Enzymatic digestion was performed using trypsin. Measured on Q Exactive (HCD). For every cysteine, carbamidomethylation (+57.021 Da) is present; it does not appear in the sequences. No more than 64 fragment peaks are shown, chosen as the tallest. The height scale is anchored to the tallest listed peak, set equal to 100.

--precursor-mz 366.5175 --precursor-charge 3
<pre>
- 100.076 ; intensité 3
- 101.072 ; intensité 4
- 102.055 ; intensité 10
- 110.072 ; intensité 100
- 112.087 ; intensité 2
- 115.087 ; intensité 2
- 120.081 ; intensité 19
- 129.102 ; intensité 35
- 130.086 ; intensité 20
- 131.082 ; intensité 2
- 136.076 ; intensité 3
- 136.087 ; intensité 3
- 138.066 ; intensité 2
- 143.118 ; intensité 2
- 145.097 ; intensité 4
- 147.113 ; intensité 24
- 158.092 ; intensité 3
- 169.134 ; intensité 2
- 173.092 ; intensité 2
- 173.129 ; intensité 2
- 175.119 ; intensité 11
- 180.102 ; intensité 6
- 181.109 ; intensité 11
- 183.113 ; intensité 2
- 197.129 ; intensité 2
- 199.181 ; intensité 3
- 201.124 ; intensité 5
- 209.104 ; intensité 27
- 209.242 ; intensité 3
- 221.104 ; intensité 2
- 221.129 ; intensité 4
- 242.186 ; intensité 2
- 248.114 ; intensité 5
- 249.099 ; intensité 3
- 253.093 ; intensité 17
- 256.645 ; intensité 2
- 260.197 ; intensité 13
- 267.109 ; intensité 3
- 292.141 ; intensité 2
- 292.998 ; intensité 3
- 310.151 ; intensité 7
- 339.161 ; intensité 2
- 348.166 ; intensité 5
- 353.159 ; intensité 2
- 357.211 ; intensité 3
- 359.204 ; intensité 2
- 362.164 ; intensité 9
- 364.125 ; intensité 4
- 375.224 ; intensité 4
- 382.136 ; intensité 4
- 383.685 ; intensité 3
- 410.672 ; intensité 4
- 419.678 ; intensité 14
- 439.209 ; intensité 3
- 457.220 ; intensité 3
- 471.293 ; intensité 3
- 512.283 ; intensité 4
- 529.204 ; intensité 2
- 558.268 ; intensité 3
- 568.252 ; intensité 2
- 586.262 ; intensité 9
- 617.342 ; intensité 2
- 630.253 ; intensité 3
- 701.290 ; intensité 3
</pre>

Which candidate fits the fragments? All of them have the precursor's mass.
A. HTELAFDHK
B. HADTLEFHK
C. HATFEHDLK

The answer is HATFEHDLK, option C. The counts of b and y ions that match are 1 for A, 2 for B and 11 for C.

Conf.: 99%
Identified fragments:
102.055	imm E
110.072	imm H
120.081	imm F
129.102	y(1)-H2O
130.086	y(1)-NH3
145.097	internal AT-CO
147.113	y(1)
173.092	internal AT
181.109	a(2)
209.104	b(2)
242.186	y(2)-H2O
249.099	internal EH-H2O
253.093	internal HD
256.645	y(4)^2+
260.197	y(2)
267.109	internal EH
292.141	b(3)-H2O
310.151	b(3)
353.159	b(6)-H2O^2+
357.211	y(3)-H2O
362.164	b(6)^2+
364.125	internal EHD-H2O
375.224	y(3)
382.136	internal EHD
410.672	b(7)-H2O^2+
419.678	b(7)^2+
439.209	b(4)-H2O
457.220	b(4)
512.283	y(4)
529.204	internal FEHD
558.268	a(5)
568.252	b(5)-H2O
586.262	b(5)